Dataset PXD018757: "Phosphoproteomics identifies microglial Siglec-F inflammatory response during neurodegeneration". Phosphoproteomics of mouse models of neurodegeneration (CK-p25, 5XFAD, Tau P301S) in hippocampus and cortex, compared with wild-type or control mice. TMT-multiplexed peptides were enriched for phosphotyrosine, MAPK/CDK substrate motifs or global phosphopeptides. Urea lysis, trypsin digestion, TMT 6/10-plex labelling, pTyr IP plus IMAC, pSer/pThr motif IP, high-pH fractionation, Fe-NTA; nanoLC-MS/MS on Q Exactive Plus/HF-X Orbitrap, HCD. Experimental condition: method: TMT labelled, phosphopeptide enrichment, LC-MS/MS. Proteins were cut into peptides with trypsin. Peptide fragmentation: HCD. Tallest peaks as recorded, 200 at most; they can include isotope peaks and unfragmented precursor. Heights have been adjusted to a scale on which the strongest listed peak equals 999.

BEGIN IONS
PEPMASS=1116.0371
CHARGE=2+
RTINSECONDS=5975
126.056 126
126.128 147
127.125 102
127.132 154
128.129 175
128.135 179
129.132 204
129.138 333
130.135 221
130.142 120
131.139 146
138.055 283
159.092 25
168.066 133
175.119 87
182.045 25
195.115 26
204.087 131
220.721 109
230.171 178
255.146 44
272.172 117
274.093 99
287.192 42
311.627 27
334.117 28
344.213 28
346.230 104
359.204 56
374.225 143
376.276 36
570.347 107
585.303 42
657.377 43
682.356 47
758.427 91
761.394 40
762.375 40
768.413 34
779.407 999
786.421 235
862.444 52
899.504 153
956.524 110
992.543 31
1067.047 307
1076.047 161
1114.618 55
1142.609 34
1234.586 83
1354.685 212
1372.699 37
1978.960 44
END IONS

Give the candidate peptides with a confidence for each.
(tmt)-GSPVSEIGWET(ph)PPPESPR
Confidence in the match: 99%

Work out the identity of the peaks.
reporter 126.128, reporter 127.125, reporter 127.132, reporter 128.129, reporter 128.135, reporter 129.132, reporter 129.138, reporter 130.135, reporter 130.142, reporter 131.139, immonium W 159.092, y1 175.119, internal PP 195.115, tag ion 230.171, y2-NH3 255.146, y2 272.172, b1 287.192, a2 346.230, y3 359.204, b2 374.225, b4 570.347, y5 585.303, b5 657.377, y6 682.356, a6 758.427, y7-H2O 761.394, y7-NH3 762.375, b6-H2O 768.413, y7 779.407, b6 786.421, y8-H3PO4 862.444, b7 899.504, b8 956.524, precursor-H3PO4²⁺ 1067.047, a9 1114.618, b9 1142.609, y11-H3PO4 1234.586, b11-H3PO4 1354.685

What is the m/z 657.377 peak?
Peak at m/z 657.377, assigned b5: the first 5 residues (GSPVS), charge 1+.

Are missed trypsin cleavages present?
It has none.